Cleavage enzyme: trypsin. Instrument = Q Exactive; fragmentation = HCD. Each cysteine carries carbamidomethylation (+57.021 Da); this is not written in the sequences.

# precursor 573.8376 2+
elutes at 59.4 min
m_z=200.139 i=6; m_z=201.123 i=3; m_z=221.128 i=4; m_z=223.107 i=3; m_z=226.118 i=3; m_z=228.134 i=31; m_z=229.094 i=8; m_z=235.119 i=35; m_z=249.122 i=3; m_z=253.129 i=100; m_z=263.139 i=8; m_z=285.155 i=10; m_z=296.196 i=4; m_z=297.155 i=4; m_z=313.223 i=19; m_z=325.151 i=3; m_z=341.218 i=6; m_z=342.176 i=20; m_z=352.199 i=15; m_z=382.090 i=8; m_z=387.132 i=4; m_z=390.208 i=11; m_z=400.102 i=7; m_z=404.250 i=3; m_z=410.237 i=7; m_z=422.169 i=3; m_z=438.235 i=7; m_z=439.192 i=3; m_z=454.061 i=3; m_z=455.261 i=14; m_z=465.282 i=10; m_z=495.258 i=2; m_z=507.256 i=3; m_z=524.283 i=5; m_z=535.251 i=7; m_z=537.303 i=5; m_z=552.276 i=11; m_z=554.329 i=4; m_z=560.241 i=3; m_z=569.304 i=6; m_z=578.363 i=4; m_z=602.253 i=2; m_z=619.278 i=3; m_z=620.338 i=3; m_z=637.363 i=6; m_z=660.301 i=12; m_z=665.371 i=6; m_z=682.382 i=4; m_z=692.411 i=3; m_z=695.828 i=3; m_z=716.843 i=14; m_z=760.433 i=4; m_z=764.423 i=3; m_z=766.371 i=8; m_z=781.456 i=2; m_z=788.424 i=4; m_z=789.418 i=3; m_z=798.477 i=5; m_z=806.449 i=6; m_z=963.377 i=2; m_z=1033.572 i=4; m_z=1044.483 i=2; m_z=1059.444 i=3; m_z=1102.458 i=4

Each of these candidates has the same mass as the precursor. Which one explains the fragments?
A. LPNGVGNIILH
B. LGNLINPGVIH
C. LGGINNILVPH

Candidate C.

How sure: 0.99
Peak identities: 200.139 (a3); 228.134 (b3); 229.094 (int. NN); 235.119 (y2-18); 253.129 (y2); 285.155 (int. GIN); 313.223 (a4); 341.218 (b4); 342.176 (int. INN); 352.199 (y3); 438.235 (b5-17); 455.261 (b5); 465.282 (y4); 552.276 (b6-17); 569.304 (b6); 578.363 (y5); 682.382 (b7); 692.411 (y6); 789.418 (y7-17); 806.449 (y7); 1033.572 (y10)